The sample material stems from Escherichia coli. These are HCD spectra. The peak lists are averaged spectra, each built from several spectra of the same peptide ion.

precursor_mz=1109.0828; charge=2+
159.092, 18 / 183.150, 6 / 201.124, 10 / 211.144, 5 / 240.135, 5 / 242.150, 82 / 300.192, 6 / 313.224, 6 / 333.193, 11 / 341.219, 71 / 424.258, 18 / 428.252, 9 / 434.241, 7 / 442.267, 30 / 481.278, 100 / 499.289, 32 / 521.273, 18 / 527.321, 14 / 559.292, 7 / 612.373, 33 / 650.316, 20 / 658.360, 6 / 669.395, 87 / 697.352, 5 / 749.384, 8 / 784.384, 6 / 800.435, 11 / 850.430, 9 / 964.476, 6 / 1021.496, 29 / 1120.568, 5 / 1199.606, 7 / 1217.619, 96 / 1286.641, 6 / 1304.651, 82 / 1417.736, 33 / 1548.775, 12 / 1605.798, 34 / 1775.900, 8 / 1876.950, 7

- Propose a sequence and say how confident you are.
  [Carbamyl]-VVVTGLGMLSPVGNTVESTWK
Confidence: 99%

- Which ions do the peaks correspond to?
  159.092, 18 [immonium W] / 183.150, 6 [none] / 201.124, 10 [internal VT] / 211.144, 5 [none] / 240.135, 5 [none] / 242.150, 82 [b2] / 300.192, 6 [internal VVT] / 313.224, 6 [a3] / 333.193, 11 [y2] / 341.219, 71 [b3] / 424.258, 18 [b4-H2O] / 428.252, 9 [none] / 434.241, 7 [y3] / 442.267, 30 [b4] / 481.278, 100 [b5-H2O] / 499.289, 32 [b5] / 521.273, 18 [y4] / 527.321, 14 [none] / 559.292, 7 [none] / 612.373, 33 [b6] / 650.316, 20 [y5] / 658.360, 6 [none] / 669.395, 87 [b7] / 697.352, 5 [none] / 749.384, 8 [y6] / 784.384, 6 [none] / 800.435, 11 [b8] / 850.430, 9 [y7] / 964.476, 6 [y8] / 1021.496, 29 [y9] / 1120.568, 5 [y10] / 1199.606, 7 [y11-H2O] / 1217.619, 96 [y11] / 1286.641, 6 [y12-H2O] / 1304.651, 82 [y12] / 1417.736, 33 [y13] / 1548.775, 12 [y14] / 1605.798, 34 [y15] / 1775.900, 8 [y17] / 1876.950, 7 [y18]